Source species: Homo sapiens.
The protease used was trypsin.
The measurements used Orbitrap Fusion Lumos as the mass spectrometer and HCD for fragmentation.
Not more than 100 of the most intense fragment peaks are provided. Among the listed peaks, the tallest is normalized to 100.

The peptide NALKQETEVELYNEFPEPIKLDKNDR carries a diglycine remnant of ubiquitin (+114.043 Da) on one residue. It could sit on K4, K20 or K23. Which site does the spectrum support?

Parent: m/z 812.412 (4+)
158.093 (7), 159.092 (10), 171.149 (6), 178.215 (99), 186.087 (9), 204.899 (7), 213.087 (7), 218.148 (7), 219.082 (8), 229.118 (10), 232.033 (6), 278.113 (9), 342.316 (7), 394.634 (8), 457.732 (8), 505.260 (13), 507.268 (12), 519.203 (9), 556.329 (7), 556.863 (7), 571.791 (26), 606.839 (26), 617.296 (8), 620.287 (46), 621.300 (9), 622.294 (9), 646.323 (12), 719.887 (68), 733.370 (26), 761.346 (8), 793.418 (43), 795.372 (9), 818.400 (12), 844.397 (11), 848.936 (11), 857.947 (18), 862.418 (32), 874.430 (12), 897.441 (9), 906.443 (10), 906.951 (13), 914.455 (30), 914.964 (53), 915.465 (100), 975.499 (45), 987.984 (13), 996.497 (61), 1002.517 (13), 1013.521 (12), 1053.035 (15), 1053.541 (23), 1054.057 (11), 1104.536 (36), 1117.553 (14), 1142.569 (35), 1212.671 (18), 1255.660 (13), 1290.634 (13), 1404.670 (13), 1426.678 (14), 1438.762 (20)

Site: K23. Peptide: NALKQETEVELYNEFPEPIKLDK[GG]NDR. Supporting ion data: y4 at 646.323, y5 at 761.346 and y6 at 874.430. Fit: K23, not K20. On the basis of y11++ at 719.887, y14++ at 914.964 and y15++ at 996.497, the site that fits is K23, not K4.

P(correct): 99%
Assignments: y4 646.323 | y5 761.346 | y6 874.430 | y7 1002.517 | y9 1212.671 | y9++ 606.839 | y11 1438.762 | y11++ 719.887 | y12++ 793.418 | y13++ 857.947 | y14++ 914.964 | y15++ 996.497 | y16++ 1053.035 | y17++ 1117.553 | b2 186.087 | b8 914.455 | b8++ 457.732 | b9 1013.521 | b9++ 507.268 | b10 1142.569 | b10++ 571.791 | b11 1255.660 | y13-H2O++ 848.936 | y14-NH3++ 906.443 | y15-NH3++ 987.984 | b8-NH3 897.441 | a2 158.093 | internal EV 229.118 | internal YN 278.113 | y14-NH3++ isotope 906.951 | y14++ isotope 915.465 | y16++ isotope 1053.541